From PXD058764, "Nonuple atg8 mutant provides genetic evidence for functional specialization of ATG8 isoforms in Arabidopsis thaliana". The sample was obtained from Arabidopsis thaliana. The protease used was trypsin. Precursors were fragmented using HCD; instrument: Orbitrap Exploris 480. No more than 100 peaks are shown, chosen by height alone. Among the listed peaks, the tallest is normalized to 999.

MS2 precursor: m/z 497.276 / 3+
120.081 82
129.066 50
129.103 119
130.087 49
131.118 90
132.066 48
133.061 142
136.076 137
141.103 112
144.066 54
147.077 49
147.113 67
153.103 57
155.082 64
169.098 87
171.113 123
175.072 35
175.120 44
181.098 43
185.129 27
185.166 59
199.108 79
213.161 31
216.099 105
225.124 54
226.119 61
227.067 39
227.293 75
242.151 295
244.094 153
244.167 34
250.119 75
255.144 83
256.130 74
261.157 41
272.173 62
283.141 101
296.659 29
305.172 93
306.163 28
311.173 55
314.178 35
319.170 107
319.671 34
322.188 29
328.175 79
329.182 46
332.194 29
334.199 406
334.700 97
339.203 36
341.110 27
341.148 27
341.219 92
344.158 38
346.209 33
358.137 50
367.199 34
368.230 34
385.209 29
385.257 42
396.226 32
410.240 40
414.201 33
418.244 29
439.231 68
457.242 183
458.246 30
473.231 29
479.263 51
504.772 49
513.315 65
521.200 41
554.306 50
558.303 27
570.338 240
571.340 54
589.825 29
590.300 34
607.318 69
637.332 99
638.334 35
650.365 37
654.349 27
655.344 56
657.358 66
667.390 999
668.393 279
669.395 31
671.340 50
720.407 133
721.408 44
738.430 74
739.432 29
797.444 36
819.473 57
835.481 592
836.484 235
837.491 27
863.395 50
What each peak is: 141.103 internal PA-CO, 155.082 internal PG, 169.098 internal PA, 171.113 internal PT-CO, 175.120 y1, 181.098 internal PT-H2O, 199.108 internal PT, 216.099 internal QS, 225.124 b2-NH3, 226.119 internal QP, 242.151 b2, 255.144 y2-NH3, 272.173 y2, 283.141 internal PGQ, 311.173 b3-H2O, 334.199 y6++, 334.700 y6++ M+1, 339.203 internal QLP, 344.158 internal QSQ, 367.199 internal PTPA, 368.230 y3-NH3, 385.257 y3, 396.226 internal PGQL, 414.201 internal SQPT, 418.244 y8++, 439.231 b4-H2O, 457.242 b4, 458.246 b4 M+1, 513.315 y4, 570.338 y5, 571.340 y5 M+1, 637.332 b6-H2O, 638.334 b6-H2O M+1, 650.365 y6-NH3, 655.344 b6, 667.390 y6, 668.393 y6 M+1, 669.395 y6 M+2, 738.430 y7, 739.432 y7 M+1, 835.481 y8, 836.484 y8 M+1, 837.491 y8 M+2
Best candidate: LQSQPTPAPGQLPR - confident, 99%
Modifications: none | Theoretical neutral mass: 1488.8049 Da | Explained intensity: 62% | Cleavages seen: 10 of 13 | Observed mass: 1488.806 Da